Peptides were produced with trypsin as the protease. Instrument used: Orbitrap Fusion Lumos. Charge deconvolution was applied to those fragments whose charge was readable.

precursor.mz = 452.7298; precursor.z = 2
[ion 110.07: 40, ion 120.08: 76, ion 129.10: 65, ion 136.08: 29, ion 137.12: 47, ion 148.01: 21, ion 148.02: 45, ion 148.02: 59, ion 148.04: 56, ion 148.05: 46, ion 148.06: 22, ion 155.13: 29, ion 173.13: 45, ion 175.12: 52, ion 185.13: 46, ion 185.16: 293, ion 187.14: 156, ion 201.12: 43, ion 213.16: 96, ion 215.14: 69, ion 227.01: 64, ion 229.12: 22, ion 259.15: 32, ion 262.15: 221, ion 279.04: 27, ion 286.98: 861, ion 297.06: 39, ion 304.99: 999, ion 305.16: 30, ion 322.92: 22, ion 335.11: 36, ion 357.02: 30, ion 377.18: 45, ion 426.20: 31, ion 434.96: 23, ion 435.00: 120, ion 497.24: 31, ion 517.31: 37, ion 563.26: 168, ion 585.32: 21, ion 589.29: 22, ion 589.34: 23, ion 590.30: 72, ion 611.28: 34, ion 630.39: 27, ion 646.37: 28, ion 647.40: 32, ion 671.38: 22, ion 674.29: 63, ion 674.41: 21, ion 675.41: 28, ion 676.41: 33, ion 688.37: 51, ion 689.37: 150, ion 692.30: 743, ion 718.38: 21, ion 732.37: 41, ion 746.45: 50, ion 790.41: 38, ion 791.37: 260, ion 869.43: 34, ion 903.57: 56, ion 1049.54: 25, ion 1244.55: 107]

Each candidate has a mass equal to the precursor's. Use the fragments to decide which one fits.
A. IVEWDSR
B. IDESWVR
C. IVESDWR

Answer: A
Ion matches (b and y): 7 for A, 3 for B and 5 for C.

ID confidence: very high, 99%
Identified fragments:
* 175.12 = y1
* 185.16 = a2
* 213.16 = b2
* 262.15 = y2
* 377.18 = y3
* 563.26 = y4
* 674.29 = y5-H2O
* 692.30 = y5
* 791.37 = y6